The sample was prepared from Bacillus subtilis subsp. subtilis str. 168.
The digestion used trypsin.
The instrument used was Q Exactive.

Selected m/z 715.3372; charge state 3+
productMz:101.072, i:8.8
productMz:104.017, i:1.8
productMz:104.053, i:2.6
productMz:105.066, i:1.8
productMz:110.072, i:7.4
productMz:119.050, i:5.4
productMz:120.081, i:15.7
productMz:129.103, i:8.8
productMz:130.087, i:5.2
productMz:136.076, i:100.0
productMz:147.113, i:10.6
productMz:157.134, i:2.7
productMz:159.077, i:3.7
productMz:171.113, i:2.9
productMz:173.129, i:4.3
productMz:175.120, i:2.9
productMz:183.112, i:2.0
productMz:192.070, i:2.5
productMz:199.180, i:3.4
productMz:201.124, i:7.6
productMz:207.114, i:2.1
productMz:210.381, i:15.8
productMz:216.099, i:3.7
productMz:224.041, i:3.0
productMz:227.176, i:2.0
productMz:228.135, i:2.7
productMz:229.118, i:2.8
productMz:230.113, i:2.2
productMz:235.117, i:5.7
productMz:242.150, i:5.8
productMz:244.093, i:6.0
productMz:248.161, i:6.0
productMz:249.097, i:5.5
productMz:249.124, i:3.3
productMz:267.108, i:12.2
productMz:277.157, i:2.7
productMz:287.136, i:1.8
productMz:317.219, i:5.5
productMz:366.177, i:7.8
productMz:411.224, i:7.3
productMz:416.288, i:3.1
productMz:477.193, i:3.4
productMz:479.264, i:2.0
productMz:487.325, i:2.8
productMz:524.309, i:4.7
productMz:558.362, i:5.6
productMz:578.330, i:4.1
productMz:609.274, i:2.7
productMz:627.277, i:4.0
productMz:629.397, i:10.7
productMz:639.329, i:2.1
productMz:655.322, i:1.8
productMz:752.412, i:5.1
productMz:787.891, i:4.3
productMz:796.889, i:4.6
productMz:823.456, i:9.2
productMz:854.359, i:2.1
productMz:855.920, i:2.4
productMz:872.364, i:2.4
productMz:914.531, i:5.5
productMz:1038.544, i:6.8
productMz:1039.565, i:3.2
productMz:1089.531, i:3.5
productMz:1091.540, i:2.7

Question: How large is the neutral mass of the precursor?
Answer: 2142.990 Da, found by subtracting 1.00728 from the m/z and multiplying the difference by 3.

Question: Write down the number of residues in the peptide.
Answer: Peptide length = 18 residues.

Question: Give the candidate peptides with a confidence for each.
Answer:
1. QTYFSMNYASQALDIYTK (confidence 0.99)

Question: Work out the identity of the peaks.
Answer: y1 (147.11) | y2 (248.16) | y3 (411.22) | y4 (524.31) | y5 (639.33) | y6 (752.41) | y7 (823.46) | y9 (1038.54) | b2 (230.11) | b5 (627.28) | b7 (872.36) | y1-H2O (129.10) | y1-NH3 (130.09) | b5-H2O (609.27) | b7-H2O (854.36) | a1 (101.07) | internal AS (159.08) | internal LD-CO (201.12) | internal SQ (216.10) | internal LD (229.12) | internal IY (277.16) | internal ASQ (287.14) | immonium M (104.05) | immonium F (120.08) | immonium Y (136.08)

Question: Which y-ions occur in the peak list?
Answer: y1, y2, y3, y4, y5, y6, y7 and y9.

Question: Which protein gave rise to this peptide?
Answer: Response regulator aspartate phosphatase J (rapJ, O34327), residues 154 to 171.

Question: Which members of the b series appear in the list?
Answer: b2, b5 and b7.

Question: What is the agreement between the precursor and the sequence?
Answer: The theoretical m/z is 715.3383, which gives an error of -1.6 ppm.